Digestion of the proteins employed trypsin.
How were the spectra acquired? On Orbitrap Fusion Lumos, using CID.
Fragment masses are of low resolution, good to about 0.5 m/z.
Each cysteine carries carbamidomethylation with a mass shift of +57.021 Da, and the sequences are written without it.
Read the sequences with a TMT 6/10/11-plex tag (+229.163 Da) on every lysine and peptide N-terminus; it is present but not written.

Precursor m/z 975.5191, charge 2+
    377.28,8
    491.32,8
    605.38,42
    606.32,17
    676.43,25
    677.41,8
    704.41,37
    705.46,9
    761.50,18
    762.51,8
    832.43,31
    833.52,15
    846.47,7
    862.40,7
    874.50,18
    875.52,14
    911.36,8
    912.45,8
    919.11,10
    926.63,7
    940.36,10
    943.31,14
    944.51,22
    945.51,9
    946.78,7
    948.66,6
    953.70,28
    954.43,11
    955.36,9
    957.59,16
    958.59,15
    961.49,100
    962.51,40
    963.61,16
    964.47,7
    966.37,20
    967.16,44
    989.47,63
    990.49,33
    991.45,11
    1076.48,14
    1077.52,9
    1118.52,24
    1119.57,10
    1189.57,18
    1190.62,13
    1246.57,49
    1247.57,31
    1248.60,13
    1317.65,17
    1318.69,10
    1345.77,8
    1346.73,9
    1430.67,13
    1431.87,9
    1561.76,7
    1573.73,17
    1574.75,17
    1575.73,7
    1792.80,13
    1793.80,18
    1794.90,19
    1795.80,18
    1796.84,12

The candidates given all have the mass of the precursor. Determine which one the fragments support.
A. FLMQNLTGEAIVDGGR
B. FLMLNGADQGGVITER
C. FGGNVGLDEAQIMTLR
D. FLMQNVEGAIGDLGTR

FGGNVGLDEAQIMTLR (C). The number of matched b and y ions is 3 for A, 2 for B, 18 for C and 3 for D.

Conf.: very high, 99%
Peak identities:
377.28  b1+
491.32  b3+
605.38  b4+
606.32  b4+ iso1
676.43  a5+
704.41  b5+
705.46  b5+ iso1
761.50  y6+ or b6+
832.43  y7+
833.52  y7+ iso1
846.47  a7+
874.50  b7+
944.51  y8-NH3+
945.51  y8-NH3+ iso1
961.49  y8+
962.51  y8+ iso1
966.37  precursor-H2O++
989.47  b8+
990.49  b8+ iso1
1076.48  y9+
1077.52  y9+ iso1
1118.52  b9+
1119.57  b9+ iso1
1189.57  y10+ or b10+
1246.57  y11+
1247.57  y11+ iso1
1317.65  b11+
1318.69  b11+ iso1
1345.77  y12+
1430.67  b12+
1431.87  b12+ iso1
1561.76  b13+
1573.73  y15+
1574.75  y15+ iso1